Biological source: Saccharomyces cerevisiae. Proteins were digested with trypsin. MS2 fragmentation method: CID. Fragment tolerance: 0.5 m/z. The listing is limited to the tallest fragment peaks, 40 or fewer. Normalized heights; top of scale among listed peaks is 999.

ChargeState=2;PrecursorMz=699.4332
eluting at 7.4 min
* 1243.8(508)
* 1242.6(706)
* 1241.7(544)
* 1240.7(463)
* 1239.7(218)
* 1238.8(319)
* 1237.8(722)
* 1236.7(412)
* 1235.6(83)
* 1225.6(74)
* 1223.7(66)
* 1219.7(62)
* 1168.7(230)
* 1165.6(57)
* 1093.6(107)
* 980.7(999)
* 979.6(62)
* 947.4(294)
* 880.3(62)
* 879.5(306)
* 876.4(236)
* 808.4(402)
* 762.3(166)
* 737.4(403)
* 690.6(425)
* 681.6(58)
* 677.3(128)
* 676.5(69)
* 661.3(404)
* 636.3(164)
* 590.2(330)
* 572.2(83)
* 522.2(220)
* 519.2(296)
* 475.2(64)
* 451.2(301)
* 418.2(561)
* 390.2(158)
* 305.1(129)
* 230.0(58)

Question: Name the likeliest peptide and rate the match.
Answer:
  [+304.2054]-LTAATNAK[+304.2054], high, 99%

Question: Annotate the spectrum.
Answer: 390.2 a1+ | 418.2 b1+ | 451.2 y1+ | 519.2 b2+ | 522.2 y2+ | 572.2 b3-H2O+ | 590.2 b3+ | 636.3 y3+ | 661.3 b4+ | 690.6 prec-H2O++ | 737.4 y4+ | 762.3 b5+ | 808.4 y5+ | 876.4 b6+ | 879.5 y6+ | 880.3 y6+ isotope | 947.4 b7+

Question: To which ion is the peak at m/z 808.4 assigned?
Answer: m/z 808.4 = y5+; the last 5 residues (ATNAK), charge 1+.

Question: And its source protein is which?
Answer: Pyruvate decarboxylase isozyme 2 (PDC5, P16467), residues 555 to 562 (shared; other genes: 2).

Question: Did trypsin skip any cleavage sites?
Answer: None were missed.

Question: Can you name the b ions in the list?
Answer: b1, b2, b3, b4, b5, b6 and b7.